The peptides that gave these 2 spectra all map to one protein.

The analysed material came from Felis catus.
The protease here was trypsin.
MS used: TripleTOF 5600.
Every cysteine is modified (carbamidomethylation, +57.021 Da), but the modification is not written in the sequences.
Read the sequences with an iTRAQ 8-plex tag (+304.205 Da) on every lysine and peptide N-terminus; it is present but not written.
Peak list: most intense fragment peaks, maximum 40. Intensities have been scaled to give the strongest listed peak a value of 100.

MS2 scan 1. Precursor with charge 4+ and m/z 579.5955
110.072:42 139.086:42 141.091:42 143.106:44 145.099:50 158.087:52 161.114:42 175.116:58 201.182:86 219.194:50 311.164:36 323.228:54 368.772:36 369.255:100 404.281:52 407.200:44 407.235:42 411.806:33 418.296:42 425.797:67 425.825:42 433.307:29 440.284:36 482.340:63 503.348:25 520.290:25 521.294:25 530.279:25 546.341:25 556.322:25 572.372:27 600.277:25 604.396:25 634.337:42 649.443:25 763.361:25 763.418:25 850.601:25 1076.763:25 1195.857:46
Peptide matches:
#1 KLILFLTDENIMTR, probability 99%
Labelled peaks: 175.116 = y1 +R, 407.200 = y3 +MT, 520.290 = y4 +I, 634.337 = y5 +N, 763.361 = y6 +E, 369.255 = b1^2 +K, 850.601 = b2 +L, 425.797 = b2^2, 482.340 = b3^2 +I, 1076.763 = b4 +L

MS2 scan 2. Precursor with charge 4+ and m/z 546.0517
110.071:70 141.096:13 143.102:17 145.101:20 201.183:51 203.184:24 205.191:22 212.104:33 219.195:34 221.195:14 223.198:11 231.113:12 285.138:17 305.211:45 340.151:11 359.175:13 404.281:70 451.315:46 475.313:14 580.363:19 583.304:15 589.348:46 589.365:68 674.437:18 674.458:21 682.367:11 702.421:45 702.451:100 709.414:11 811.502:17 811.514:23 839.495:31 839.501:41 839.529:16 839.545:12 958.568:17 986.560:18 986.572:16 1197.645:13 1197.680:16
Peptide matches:
#1 VANLHFPNQFEEK, probability 99%
Labelled peaks: 451.315 = y1 +K, 580.363 = y2 +E, 709.414 = y3 +E, 404.281 = b1 +V, 475.313 = b2 +A, 589.365 = b3 +N, 702.451 = b4 +L, 839.501 = b5 +H, 986.572 = b6 +F, 1197.680 = b8 +PN, 811.514 = a5, 212.104 = int PN, 110.071 = H immonium, 305.211 = intact tag

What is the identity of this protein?
SAM domain-containing protein (SAMD9L, A0ABI7WMZ1).